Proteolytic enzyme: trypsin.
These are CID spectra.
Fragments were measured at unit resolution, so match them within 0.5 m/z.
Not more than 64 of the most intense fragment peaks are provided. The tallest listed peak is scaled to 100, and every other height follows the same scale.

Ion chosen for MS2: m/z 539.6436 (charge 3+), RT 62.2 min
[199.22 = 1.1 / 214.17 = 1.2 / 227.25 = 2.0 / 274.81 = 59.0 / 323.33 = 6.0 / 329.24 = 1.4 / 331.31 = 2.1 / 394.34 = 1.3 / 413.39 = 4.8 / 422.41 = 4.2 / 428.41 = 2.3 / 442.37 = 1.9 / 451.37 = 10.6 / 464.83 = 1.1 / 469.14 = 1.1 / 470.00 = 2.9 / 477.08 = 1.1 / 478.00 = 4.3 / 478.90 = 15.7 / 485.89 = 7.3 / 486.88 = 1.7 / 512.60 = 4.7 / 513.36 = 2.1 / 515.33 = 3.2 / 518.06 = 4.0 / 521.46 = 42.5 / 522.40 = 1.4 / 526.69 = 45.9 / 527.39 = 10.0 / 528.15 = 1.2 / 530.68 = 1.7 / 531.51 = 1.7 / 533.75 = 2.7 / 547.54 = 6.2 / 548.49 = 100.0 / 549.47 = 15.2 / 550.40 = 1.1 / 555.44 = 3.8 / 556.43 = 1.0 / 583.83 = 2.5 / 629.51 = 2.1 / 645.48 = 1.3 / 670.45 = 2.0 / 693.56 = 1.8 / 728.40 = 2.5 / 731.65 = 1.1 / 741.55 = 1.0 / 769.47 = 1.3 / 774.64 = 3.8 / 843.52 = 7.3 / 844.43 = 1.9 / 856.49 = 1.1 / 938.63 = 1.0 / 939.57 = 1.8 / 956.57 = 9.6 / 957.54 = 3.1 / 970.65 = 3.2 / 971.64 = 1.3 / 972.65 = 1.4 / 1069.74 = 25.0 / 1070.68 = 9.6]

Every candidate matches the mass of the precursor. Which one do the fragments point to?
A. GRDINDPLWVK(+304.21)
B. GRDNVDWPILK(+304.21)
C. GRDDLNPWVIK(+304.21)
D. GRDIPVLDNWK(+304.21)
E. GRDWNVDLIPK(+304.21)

(E)

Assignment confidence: 99%
Labelled peaks: {"274.81": "y2^2", "331.31": "y3^2", "413.39": "b7-18^2", "422.41": "b7^2", "451.37": "y1", "470.00": "b8-18^2", "478.90": "b8^2", "485.89": "y6-18^2", "515.33": "b4", "533.75": "p-18^3", "548.49": "y2", "549.47": "y2 isotope", "583.83": "b10^2", "629.51": "b5", "728.40": "b6", "774.64": "y4", "843.52": "b7", "844.43": "b7 isotope", "956.57": "b8", "957.54": "b8 isotope", "1069.74": "b9", "1070.68": "b9 isotope"}